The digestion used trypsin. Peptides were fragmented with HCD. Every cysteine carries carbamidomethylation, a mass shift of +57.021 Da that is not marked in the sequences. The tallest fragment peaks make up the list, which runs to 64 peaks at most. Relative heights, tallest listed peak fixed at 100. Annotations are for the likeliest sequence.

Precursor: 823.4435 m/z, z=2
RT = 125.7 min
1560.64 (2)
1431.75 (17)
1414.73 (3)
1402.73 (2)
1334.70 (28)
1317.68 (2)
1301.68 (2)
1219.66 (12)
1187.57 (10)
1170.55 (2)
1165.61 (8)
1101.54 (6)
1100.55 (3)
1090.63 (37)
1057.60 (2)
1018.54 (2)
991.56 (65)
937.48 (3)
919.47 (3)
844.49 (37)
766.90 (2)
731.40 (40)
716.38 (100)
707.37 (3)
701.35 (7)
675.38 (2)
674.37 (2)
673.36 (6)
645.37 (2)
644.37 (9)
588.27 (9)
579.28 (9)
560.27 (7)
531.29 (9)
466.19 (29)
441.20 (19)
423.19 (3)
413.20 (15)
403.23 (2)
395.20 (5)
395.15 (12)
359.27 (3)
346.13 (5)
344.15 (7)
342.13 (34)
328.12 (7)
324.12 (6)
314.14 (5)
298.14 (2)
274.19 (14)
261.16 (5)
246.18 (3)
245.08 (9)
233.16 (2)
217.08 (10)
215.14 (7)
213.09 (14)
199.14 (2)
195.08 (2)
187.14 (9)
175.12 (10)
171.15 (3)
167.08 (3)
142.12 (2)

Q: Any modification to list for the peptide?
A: Yes, the peptide has deamidation on N4.

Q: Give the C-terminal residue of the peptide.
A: R = arginine.

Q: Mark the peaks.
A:
175.12 y1
187.14 a2
213.09 int(PN[Deamidated])
215.14 b2
217.08 int(N[Deamidated]E-CO)
233.16 int(FL-CO)
245.08 int(N[Deamidated]E)
261.16 int(FL)
274.19 y2
314.14 int(TPN[Deamidated])
324.12 int(PN[Deamidated]E-H2O)
342.13 int(PN[Deamidated]E)
344.15 int(N[Deamidated]EV)
403.23 y3
441.20 int(PN[Deamidated]EV)
531.29 y4
588.27 int(PN[Deamidated]EVF)
644.37 y5
701.35 int(PN[Deamidated]EVFL)
707.37 y12-H2O++
716.38 y12++
731.40 y6
766.90 y13++
844.49 y7
991.56 y8
1090.63 y9
1219.66 y10
1317.68 y11-NH3
1334.70 y11
1414.73 y12-NH3
1431.75 y12

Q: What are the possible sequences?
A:
1. LTPN[Deamidated]EVFLSIQEVR | almost certain